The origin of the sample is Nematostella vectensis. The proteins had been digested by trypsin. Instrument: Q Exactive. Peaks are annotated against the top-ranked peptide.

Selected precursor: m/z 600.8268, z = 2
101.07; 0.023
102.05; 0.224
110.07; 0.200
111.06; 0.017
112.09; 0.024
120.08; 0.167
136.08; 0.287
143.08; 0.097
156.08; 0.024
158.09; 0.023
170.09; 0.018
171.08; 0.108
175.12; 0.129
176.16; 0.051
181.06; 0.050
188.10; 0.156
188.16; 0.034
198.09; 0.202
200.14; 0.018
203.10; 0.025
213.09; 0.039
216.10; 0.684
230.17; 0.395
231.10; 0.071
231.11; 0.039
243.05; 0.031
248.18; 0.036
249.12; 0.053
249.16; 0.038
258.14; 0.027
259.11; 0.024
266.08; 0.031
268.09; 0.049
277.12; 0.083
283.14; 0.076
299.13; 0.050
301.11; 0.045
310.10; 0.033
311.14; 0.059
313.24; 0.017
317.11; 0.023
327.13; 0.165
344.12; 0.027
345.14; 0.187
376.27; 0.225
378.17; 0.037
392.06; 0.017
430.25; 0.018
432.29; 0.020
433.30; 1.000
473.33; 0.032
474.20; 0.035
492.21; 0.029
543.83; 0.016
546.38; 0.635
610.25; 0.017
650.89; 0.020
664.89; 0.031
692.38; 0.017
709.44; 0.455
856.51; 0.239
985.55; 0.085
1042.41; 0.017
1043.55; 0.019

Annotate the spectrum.
102.05 → imm. E
120.08 → imm. F
136.08 → imm. Y
188.10 → a2+
198.09 → b2-H2O+
203.10 → internal TE-CO
213.09 → internal TE-H2O
216.10 → b2+
230.17 → intact tag
231.10 → internal TE
249.12 → internal EF-CO
259.11 → internal EF-H2O
277.12 → internal EF
283.14 → internal FY-CO
311.14 → internal FY
327.13 → b3-H2O+
345.14 → b3+
376.27 → y1+
378.17 → internal TEF
433.30 → y2+
474.20 → b4-H2O+
492.21 → b4+
546.38 → y3+
709.44 → y4+
856.51 → y5+
985.55 → y6+

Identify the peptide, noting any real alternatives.
NTEFYLGK(tmt)
Est. probability: 99%

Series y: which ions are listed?
y1, y2, y3, y4, y5 and y6.

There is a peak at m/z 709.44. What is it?
The signal at m/z 709.44 corresponds to y4+, namely the last 4 residues (YLGK), charge 1+.

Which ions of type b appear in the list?
b2, b3 and b4.